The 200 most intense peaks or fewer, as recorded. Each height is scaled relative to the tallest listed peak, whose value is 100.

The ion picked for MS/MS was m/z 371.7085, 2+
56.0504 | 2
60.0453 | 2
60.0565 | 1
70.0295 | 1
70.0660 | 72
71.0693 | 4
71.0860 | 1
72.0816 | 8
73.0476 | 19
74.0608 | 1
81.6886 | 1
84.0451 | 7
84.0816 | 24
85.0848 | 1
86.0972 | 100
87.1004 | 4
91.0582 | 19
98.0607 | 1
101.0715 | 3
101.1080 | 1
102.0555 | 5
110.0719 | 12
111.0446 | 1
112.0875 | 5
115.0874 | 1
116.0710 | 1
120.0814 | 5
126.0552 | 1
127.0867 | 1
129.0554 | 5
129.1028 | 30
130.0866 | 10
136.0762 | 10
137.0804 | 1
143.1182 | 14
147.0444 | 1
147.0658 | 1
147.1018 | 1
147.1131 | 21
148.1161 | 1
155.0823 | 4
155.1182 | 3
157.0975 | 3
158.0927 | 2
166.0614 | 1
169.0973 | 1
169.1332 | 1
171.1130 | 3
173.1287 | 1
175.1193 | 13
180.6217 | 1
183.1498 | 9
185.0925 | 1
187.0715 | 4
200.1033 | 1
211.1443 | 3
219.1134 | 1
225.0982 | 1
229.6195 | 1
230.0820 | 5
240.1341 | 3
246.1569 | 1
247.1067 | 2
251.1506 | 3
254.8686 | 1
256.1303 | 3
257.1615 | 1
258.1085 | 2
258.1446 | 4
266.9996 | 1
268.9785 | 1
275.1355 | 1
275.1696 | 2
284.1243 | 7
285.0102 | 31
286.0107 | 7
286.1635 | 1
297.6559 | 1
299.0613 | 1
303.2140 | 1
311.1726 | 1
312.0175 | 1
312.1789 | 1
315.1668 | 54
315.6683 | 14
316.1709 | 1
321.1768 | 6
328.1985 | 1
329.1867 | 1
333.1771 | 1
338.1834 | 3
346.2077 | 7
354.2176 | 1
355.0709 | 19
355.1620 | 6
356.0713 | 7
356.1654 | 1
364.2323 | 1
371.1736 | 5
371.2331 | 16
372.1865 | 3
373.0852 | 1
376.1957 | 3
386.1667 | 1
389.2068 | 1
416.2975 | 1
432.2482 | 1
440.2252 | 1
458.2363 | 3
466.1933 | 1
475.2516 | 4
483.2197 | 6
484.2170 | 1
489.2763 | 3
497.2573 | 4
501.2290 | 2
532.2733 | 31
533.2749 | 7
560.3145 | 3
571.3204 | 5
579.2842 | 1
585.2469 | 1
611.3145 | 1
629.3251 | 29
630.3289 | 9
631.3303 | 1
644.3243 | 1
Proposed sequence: LPGEAQK 99%
Chemical formula: C32H55N9O11
Calculated monoisotopic mass: 741.4021 Da
Precursor mass error: +0.5 ppm
Precursor neutral mass: 741.402 Da
Order not shown by the fragments: none
Ion assignments:
| m/z | ion |
|---|---|
| 70.0660 | imm(P) |
| 71.0693 | imm(P) isotope |
| 84.0451 | imm(E-H2O) |
| 84.0816 | imm(K-NH3) |
| 85.0848 | imm(K-NH3) isotope |
| 86.0972 | imm(L/I) |
| 87.1004 | imm(L/I) isotope |
| 101.0715 | imm(Q) |
| 101.1080 | imm(K) |
| 102.0555 | imm(E) |
| 127.0867 | int(PG-CO) |
| 129.1028 | y1-H2O+ |
| 130.0866 | y1-NH3+ |
| 147.1131 | y1+ |
| 148.1161 | y1+ isotope |
| 155.0823 | int(PG) |
| 183.1498 | a2+ |
| 187.0715 | int(GE) |
| 200.1033 | int(AQ) |
| 211.1443 | b2+ |
| 257.1615 | y2-H2O+ |
| 258.1085 | int(GEA) |
| 258.1446 | y2-NH3+ |
| 275.1696 | y2+ |
| 284.1243 | int(PGE) |
| 315.1668 | y6++ |
| 315.6683 | y6++ isotope |
| 316.1709 | y6++ 2nd isotope |
| 328.1985 | y3-H2O+ |
| 346.2077 | y3+ |
| 355.1620 | int(PGEA) |
| 356.1654 | int(PGEA) isotope |
| 386.1667 | int(GEAQ) |
| 475.2516 | y4+ |
| 483.2197 | int(PGEAQ) |
| 532.2733 | y5+ |
| 533.2749 | y5+ isotope |
| 611.3145 | y6-H2O+ |
| 629.3251 | y6+ |
| 630.3289 | y6+ isotope |
| 631.3303 | y6+ 2nd isotope |

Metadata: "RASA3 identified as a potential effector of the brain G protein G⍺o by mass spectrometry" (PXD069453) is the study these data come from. Sample source (organism): Mus musculus. Sample details: material: whole brain lysate immunoprecipitate; treatment: anti-Gαo IP, GDP; dose: 100 µM nucleotide; extract: gel plug in-gel tryptic digest. Protease used: trypsin. Spectra were acquired on Q Exactive Plus.